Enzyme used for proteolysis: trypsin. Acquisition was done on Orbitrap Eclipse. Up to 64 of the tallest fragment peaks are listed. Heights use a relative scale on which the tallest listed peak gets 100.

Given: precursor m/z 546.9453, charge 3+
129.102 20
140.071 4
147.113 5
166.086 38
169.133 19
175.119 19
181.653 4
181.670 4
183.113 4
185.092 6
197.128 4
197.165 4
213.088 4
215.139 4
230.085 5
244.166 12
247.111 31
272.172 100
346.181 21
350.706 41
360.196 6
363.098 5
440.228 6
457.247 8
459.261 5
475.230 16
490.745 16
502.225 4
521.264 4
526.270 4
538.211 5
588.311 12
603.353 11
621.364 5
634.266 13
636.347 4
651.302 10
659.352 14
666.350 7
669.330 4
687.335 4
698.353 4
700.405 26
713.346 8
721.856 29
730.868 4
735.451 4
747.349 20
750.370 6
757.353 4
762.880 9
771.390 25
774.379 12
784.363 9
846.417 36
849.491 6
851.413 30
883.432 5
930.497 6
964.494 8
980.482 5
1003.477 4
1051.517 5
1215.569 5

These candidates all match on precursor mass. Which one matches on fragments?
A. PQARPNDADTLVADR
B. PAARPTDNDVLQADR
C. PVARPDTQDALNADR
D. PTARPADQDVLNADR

C, namely PVARPDTQDALNADR. Matching the b and y ions to the spectrum gives 2 for A, 2 for B, 15 for C and 6 for D.

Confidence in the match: almost certain
What each peak is:
m/z 169.133: a2
m/z 175.119: y1
m/z 197.128: b2
m/z 360.196: b7-H2O++
m/z 440.228: int. ARPD
m/z 475.230: y4
m/z 490.745: b9++
m/z 526.270: b10++
m/z 588.311: y5
m/z 636.347: b6
m/z 659.352: y6
m/z 666.350: b13-H2O++
m/z 713.346: y13-NH3++
m/z 721.856: y13++
m/z 757.353: y7-NH3
m/z 762.880: y14-NH3++
m/z 771.390: y14++
m/z 774.379: y7
m/z 980.482: b9
m/z 1003.477: y9
m/z 1051.517: b10
m/z 1215.569: y11